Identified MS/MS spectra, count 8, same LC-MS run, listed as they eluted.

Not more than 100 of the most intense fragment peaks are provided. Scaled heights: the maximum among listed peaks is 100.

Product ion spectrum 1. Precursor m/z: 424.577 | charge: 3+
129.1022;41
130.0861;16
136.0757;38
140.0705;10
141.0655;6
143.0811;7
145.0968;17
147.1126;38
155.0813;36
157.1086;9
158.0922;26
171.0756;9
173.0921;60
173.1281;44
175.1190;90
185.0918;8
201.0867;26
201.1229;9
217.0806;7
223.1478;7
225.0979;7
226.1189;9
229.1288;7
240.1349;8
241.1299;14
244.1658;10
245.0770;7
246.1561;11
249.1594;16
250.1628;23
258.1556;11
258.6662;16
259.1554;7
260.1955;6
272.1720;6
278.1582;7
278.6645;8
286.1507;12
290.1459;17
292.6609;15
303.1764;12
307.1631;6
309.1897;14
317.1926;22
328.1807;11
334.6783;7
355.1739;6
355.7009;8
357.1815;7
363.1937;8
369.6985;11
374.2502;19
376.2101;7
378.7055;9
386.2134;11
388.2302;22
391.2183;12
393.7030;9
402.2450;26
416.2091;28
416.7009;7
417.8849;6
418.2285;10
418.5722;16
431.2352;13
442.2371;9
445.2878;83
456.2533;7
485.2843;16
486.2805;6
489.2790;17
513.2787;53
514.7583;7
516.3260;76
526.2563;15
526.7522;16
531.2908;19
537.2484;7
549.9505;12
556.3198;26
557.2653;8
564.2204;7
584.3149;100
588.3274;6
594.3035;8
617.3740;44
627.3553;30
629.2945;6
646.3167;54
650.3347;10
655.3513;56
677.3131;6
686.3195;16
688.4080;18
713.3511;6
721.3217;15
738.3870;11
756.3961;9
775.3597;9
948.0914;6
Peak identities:
y1	147.1126
y3	374.2502
y4	445.2878
y4++	223.1478
y5	516.3260
y5++	258.6662
y6	617.3740
y6++	309.1897
y7	688.4080
b2	258.1556
b4	442.2371
b5	513.2787
b6	584.3149
b6++	292.6609
b7	655.3513
b7++	328.1807
b8	756.3961
b8++	378.7055
y1-H2O	129.1022
y1-NH3	130.0861
b2-NH3	241.1299
b8-H2O	738.3870
b8-H2O++	369.6985
a5	485.2843
a6	556.3198
a7	627.3553
prec-H2O+++	418.5722
Possible peptides:
- TRPSAAATAAARK [0.99]
Calculated monoisotopic mass: 1270.7106 Da
Protein match: Nucleolar MIF4G domain-containing protein 1 (NOM1, Q5C9Z4)
Species: Homo sapiens
Stretches of unproven order: T1-R2, P3-S4, A11-R12

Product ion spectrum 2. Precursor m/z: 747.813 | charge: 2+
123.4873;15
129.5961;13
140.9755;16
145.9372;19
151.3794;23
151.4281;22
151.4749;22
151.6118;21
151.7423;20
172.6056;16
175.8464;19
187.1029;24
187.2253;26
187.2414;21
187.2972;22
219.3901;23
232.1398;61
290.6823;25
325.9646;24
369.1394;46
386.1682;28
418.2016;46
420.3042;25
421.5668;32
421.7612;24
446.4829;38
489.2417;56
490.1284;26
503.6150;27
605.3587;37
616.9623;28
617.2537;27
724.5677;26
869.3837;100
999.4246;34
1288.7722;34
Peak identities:
y2	232.1398
y4	418.2016
y5	489.2417
y9	869.3837
b3	369.1394
internal EQQ	386.1682
Possible peptides:
- (pyro)-QEQQEGGHEAGEGR [0.90]
Calculated monoisotopic mass: 1493.6131 Da
Protein match: F-box only protein 31 (FBXO31, Q5XUX0)
Species: Homo sapiens
Stretches of unproven order: Q1-Q3, Q4-E5, G6-E9, G11-E12, G13-R14

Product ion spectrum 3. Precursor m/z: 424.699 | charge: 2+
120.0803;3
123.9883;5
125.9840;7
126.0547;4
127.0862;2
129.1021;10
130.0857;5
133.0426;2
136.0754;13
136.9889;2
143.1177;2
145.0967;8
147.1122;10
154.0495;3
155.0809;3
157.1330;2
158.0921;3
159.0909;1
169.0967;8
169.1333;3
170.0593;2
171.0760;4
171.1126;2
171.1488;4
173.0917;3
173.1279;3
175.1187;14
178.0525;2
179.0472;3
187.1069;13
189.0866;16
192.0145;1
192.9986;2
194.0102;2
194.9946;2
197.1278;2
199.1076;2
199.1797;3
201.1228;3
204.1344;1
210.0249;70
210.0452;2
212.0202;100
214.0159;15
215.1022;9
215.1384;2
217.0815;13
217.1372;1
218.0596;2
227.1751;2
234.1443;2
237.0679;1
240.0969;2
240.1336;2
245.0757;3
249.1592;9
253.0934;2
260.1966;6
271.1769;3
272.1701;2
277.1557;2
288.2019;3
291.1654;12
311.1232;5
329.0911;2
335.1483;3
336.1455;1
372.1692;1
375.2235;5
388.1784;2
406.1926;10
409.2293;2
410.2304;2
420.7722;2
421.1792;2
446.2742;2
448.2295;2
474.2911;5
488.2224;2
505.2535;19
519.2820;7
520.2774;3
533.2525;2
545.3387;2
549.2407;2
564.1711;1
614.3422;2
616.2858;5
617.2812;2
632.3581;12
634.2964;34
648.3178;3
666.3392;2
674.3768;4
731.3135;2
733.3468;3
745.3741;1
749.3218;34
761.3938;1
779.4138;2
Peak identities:
y1	175.1187
y2	288.2019
y3	448.2295
y4	505.2535
y5	634.2964
y6	749.3218
b2	215.1022
y1-NH3	158.0921
y2-NH3	271.1769
y4-NH3	488.2224
y5-H2O	616.2858
y6-H2O	731.3135
a2	187.1069
imm C(cam)	133.0426
Possible peptides:
- VDEGC(cam)LR [0.99]
Calculated monoisotopic mass: 847.3858 Da
Protein match: Diacylglycerol kinase epsilon (DGKE, P52429)
Species: Homo sapiens
Stretches of unproven order: none

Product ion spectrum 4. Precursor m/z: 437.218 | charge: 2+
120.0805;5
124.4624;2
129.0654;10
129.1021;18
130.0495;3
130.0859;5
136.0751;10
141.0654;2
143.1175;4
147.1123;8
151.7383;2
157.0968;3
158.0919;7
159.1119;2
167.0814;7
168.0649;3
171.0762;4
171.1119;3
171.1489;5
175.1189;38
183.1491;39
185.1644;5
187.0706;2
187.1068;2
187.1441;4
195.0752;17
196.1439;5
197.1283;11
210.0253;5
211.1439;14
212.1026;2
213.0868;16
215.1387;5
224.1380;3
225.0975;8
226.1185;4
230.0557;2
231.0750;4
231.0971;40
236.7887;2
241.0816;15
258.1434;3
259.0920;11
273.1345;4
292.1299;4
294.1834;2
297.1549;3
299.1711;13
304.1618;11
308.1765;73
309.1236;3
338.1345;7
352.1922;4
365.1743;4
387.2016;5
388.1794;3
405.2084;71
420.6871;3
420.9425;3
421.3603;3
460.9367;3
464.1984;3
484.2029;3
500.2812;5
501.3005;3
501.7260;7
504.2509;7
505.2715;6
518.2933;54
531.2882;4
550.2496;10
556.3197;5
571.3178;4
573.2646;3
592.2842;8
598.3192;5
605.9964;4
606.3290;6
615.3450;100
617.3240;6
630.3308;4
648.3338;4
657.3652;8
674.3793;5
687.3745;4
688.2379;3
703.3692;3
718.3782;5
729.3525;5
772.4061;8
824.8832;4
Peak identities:
y1	175.1189
y2	304.1618
y3	405.2084
y4	518.2933
y5	615.3450
y5++	308.1765
b2	259.0920
y1-NH3	158.0919
y3-H2O	387.2016
y3-NH3	388.1794
y4-H2O	500.2812
y5-NH3	598.3192
y5-H2O++	299.1711
b2-H2O	241.0816
b3-H2O	338.1345
a2	231.0971
internal PL-CO	183.1491
internal LT-CO	187.1441
internal LT-H2O	197.1283
internal PL	211.1439
internal LT	215.1387
Possible peptides:
- EEPLTER [0.99]
Calculated monoisotopic mass: 872.4240 Da
Protein match: GPI alpha-1,4-mannosyltransferase I, catalytic subunit (PIGM, Q9H3S5)
Species: Homo sapiens
Stretches of unproven order: none

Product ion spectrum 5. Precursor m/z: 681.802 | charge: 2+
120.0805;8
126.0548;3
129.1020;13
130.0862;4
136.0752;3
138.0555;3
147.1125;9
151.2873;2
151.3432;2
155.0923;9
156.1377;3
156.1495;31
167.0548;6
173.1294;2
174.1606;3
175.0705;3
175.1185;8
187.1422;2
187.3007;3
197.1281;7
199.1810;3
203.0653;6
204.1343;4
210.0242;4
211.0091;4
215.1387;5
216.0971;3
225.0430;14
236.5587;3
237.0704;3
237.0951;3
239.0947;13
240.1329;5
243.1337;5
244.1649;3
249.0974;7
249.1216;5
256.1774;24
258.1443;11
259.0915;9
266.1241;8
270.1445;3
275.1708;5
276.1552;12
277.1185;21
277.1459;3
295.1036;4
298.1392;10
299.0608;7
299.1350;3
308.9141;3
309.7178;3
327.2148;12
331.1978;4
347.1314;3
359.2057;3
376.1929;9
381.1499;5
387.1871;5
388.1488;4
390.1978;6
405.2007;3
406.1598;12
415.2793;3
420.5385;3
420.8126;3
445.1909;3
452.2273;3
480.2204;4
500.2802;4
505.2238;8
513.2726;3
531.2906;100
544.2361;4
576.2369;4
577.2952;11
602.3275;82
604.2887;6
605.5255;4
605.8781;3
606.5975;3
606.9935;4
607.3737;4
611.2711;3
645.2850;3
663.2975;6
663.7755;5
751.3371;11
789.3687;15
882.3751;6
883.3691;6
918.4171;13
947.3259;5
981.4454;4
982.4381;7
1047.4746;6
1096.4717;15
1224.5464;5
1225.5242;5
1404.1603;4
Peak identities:
y1	147.1125
y2	204.1343
y3	275.1708
y4	390.1978
y5	505.2238
y6	604.2887
y8	789.3687
y9	918.4171
b2	203.0653
b4	445.1909
y1-H2O	129.1020
y1-NH3	130.0862
y3-NH3	258.1443
b3-H2O	298.1392
a2	175.0705
Possible peptides:
- DSLEEGQVDDAGK [0.90]
Calculated monoisotopic mass: 1361.5947 Da
Protein match: Transmembrane and coiled-coil domains protein 1 (TMCC1, O94876)
Species: Homo sapiens
Stretches of unproven order: D1-S2, L3-E4, G6-Q7

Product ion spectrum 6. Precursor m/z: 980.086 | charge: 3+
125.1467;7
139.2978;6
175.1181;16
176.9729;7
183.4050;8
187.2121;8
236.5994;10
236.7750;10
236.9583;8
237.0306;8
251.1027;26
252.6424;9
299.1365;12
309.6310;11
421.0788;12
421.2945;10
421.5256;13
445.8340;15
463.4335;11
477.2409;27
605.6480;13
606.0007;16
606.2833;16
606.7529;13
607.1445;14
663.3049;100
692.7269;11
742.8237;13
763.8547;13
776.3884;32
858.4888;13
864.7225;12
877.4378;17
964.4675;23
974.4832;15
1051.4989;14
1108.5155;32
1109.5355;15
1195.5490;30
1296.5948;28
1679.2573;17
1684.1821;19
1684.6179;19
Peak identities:
y1	175.1181
y4	477.2409
y5	606.2833
y6	663.3049
y7	776.3884
y8	877.4378
y9	964.4675
y10	1051.4989
y11	1108.5155
y12	1195.5490
y13	1296.5948
a2	251.1027
internal PSN	299.1365
Possible peptides:
- DYPSNTTSSTSNSGNETSGSSTIGETSNR [0.90]
Calculated monoisotopic mass: 2937.2344 Da
Stretches of unproven order: D1-E16, T26-N28

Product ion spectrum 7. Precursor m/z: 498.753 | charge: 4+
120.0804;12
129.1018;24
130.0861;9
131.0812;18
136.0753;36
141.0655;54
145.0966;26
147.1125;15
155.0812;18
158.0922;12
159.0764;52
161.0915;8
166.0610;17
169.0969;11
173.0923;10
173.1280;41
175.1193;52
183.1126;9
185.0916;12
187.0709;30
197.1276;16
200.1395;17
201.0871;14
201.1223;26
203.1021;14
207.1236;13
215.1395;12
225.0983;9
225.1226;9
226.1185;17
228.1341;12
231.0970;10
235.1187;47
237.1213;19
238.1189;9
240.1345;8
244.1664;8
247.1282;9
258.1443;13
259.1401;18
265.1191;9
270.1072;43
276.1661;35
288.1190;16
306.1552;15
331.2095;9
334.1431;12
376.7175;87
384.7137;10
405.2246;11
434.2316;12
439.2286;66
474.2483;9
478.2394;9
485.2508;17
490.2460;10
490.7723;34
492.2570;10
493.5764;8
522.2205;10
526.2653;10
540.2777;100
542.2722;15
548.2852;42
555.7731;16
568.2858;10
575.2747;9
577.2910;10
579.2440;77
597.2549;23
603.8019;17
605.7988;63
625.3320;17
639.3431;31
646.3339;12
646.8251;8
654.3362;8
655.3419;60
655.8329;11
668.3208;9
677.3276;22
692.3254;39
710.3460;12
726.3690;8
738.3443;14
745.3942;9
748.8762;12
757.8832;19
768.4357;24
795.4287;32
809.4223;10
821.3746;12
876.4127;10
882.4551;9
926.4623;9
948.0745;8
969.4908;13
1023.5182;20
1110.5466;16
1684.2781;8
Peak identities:
y1	175.1193
y2	276.1661
y3	439.2286
y4	540.2777
y5	639.3431
y8	926.4623
y9	1023.5182
y10	1110.5466
y10++	555.7731
y14++	757.8832
b2	173.0923
b5	478.2394
b7	646.3339
b8	745.3942
b9	882.4551
b10	969.4908
b10++	485.2508
b12++	577.2910
b14++	677.3276
y1-NH3	158.0922
y2-NH3	259.1401
y14-H2O++	748.8762
b2-H2O	155.0812
b3-H2O	226.1185
b12-H2O++	568.2858
b13-H2O++	603.8019
b14-H2O++	668.3208
a2	145.0966
internal SAE-H2O	270.1072
internal SAE	288.1190
internal APH	306.1552
internal HPAV	405.2246
internal PAVHS	492.2570
imm Y	136.0753
Possible peptides:
- ATAPHPAVHSPSAEVTYTR [0.99]
Calculated monoisotopic mass: 1990.9861 Da
Protein match: Sorting nexin-19 (SNX19, Q92543)
Species: Homo sapiens
Stretches of unproven order: A1-T2, A3-H5, P6-A7, A13-E14

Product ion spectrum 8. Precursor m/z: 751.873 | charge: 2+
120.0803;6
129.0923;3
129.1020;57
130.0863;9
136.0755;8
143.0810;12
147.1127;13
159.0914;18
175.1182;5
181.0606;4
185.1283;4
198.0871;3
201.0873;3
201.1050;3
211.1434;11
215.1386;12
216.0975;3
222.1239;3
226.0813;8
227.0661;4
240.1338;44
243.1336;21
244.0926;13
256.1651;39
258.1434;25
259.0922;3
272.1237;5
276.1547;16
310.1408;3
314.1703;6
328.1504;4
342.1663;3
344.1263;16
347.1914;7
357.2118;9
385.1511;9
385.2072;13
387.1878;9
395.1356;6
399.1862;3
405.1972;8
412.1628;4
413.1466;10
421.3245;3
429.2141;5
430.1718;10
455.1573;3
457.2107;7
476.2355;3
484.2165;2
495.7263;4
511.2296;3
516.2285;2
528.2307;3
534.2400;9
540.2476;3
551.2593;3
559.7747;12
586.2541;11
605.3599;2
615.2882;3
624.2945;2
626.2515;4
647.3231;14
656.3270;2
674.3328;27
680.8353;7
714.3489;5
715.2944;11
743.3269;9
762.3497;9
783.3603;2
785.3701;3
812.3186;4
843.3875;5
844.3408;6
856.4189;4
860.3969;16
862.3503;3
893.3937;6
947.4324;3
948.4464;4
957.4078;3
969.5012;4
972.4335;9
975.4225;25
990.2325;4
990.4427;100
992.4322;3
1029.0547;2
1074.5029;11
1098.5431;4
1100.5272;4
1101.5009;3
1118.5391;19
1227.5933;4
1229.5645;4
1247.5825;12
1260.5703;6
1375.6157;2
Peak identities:
y1	147.1127
y2	276.1547
y3	405.1972
y4	534.2400
y5	647.3231
y6	762.3497
y7	893.3937
y8	990.4427
y8++	495.7263
y9	1118.5391
y9++	559.7747
y10	1247.5825
y10++	624.2945
y11++	680.8353
b2	143.0810
b3	256.1651
b4	385.2072
b8	856.4189
b9	969.5012
b10	1098.5431
b11	1227.5933
y1-H2O	129.1020
y1-NH3	130.0863
y2-H2O	258.1434
y3-H2O	387.1878
y4-H2O	516.2285
y8-H2O	972.4335
y9-H2O	1100.5272
y9-NH3	1101.5009
y9-NH3++	551.2593
y10-H2O	1229.5645
y10-H2O++	615.2882
a4	357.2118
internal AL	185.1283
internal LE-CO	215.1386
internal LE	243.1336
internal EE	259.0922
internal ALE	314.1703
internal PMD	344.1263
internal PMDL	457.2107
internal PMDLE	586.2541
internal PMDLEE	715.2944
Possible peptides:
- AALEKPMDLEEEK [0.99]
Calculated monoisotopic mass: 1501.7334 Da
Protein match: Calmegin (CLGN, O14967)
Species: Homo sapiens
Stretches of unproven order: none

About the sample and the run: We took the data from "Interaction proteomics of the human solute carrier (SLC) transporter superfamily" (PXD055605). Organism(s): Homo sapiens. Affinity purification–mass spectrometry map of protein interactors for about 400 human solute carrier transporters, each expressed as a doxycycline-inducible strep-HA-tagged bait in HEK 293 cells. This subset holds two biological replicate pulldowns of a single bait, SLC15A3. The sample: strain: HEK 293 Jump In T-REx; material: cells; genotype: overexpression of strep-HA-tagged SLC15A3; treatment: doxycycline induction; dose: 1 µg/mL doxycycline; time: 24 h induction; medium: high-glucose DMEM with 10% FBS; extract: StrepTactin affinity purification. Protease used: trypsin. Instrument and fragmentation method: Q Exactive, HCD.